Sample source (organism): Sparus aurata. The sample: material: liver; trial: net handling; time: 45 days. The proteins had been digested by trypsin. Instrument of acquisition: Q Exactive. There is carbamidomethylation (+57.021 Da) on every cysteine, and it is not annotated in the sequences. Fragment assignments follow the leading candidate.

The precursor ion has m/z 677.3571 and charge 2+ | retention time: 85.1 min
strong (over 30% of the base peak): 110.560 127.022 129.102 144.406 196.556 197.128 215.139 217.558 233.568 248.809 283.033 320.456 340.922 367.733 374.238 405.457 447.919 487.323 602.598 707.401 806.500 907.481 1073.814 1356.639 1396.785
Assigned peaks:
m/z 374.238: y4
m/z 487.323: y5 +I
m/z 707.401: y7 +YG
m/z 907.481: y9 +AE
m/z 215.139: b2 +IT
m/z 129.102: y1-H2O
m/z 197.128: b2-H2O
Assignment: ITTMAEYGIGIGK (confidence 90%)
Modifications: none | Calculated mass: 1352.7010 Da | Precursor mass error: -1.0 ppm | Bonds covered: 5 of 12 | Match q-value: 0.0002